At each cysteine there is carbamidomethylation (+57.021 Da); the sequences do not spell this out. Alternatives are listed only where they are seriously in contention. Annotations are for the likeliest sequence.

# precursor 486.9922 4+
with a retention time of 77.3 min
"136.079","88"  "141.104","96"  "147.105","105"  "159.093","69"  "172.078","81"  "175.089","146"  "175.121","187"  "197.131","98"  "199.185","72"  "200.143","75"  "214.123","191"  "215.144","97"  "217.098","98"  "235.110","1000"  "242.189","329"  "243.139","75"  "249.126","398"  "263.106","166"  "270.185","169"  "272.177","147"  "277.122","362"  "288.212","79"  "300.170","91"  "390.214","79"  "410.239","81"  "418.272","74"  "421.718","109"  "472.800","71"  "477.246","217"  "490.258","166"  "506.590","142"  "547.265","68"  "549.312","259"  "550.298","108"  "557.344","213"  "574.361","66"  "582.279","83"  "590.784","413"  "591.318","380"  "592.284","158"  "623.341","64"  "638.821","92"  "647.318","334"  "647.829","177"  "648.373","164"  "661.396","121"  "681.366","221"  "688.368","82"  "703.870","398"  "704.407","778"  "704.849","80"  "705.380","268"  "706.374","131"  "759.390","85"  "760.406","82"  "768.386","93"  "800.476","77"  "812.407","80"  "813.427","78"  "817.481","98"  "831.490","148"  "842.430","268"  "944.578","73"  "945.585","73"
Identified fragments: 175.121 y1 | 235.110 a2 | 263.106 b2 | 390.214 y3 | 421.718 y7++ | 477.246 y4 | 547.265 y9++ | 582.279 y10-NH3++ | 590.784 y10++ | 592.284 y5 | 638.821 y11-NH3++ | 647.318 y11++ | 703.870 y12++ | 759.390 y13-H2O++ | 768.386 y13++ | 842.430 y7
ID: DFFELLSNHHLDSQSR (confident)
Modifications: none
Mass error: +13.9 ppm
Share of listed intensity explained: 34%
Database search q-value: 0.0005
Source protein: Transcription elongation regulator 1 (TCERG1, O14776)
Protein positions: 798-813
Specificity: one end was not made by the enzyme

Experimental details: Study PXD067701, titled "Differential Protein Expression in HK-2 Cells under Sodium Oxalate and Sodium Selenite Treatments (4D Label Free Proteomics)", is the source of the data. organism=Homo sapiens. Enzymatic digestion was performed using trypsin. Fragment spectra were generated by HCD and measured on Q Exactive.